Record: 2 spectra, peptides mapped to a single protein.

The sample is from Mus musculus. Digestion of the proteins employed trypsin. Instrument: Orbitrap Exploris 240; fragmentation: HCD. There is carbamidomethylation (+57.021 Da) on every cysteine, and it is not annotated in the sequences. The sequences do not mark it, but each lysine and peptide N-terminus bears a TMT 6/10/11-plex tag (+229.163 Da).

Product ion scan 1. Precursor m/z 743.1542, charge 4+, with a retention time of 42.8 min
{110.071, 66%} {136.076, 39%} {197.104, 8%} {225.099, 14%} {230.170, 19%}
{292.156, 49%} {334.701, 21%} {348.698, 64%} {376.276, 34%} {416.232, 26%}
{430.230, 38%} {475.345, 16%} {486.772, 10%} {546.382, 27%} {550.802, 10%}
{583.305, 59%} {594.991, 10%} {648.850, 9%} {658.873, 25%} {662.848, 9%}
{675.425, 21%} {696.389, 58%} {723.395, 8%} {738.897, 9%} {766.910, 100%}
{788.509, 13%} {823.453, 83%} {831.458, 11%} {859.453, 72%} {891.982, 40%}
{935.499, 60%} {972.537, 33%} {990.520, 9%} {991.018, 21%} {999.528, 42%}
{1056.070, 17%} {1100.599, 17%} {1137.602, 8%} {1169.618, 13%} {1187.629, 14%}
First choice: THDLYIQSHISENREEIEAVK, 0.99
Fragment assignments: {"110.071": "imm H", "136.076": "imm Y", "197.104": "int SH-CO", "225.099": "int SH", "230.170": "tag ion", "292.156": "b3 2+", "348.698": "b4 2+", "376.276": "y1", "430.230": "b5 2+", "475.345": "y2", "486.772": "b6 2+", "546.382": "y3", "550.802": "b7 2+", "583.305": "b3", "594.991": "y13 3+", "658.873": "y9 2+", "662.848": "b9 2+", "675.425": "y4", "696.389": "b4", "723.395": "y10 2+", "738.897": "precursor-NH3 4+", "766.910": "y11 2+", "788.509": "y5", "823.453": "y12 2+", "831.458": "a5", "859.453": "b5", "891.982": "y13 2+", "935.499": "y14 2+", "972.537": "b6", "990.520": "y15-H2O 2+", "991.018": "y15-NH3 2+", "999.528": "y15 2+", "1056.070": "y16 2+", "1100.599": "b7", "1137.602": "y17 2+", "1169.618": "b8-H2O", "1187.629": "b8"}

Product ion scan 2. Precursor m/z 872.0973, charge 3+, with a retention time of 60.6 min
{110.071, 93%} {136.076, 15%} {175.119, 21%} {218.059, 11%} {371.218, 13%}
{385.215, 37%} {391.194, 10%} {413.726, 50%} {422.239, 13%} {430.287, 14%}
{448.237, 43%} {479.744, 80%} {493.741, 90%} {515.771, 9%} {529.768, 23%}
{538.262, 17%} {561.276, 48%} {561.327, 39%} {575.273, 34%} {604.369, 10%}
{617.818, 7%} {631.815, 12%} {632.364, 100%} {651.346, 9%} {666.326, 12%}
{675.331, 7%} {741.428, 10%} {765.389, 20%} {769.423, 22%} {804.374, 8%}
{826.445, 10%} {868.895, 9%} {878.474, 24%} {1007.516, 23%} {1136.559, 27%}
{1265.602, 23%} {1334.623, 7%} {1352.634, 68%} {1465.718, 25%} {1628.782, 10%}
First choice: TVMAHGCYLSEEELNIFSER, 0.99
Fragment assignments: {"110.071": "imm H", "136.076": "imm Y", "175.119": "y1", "218.059": "int GC", "385.215": "b5 2+", "391.194": "y3", "413.726": "b6 2+", "430.287": "b2", "493.741": "b7 2+", "538.262": "y4", "561.327": "b3", "575.273": "b8 2+", "604.369": "a4", "631.815": "b9 2+", "632.364": "b4", "651.346": "y5", "666.326": "b10-H2O 2+", "675.331": "b10 2+", "741.428": "a5", "765.389": "y6", "769.423": "b5", "804.374": "b12 2+", "826.445": "b6", "868.895": "b13 2+", "878.474": "y7", "1007.516": "y8", "1136.559": "y9", "1265.602": "y10", "1334.623": "y11-H2O", "1352.634": "y11", "1465.718": "y12", "1628.782": "y13"}

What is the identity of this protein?
Guanine deaminase (Gda, Q9R111).

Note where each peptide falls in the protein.
THDLYIQSHISENREEIEAVK (232-252), TVMAHGCYLSEEELNIFSER (275-294).

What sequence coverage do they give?
Coverage 9% (41/454 residues).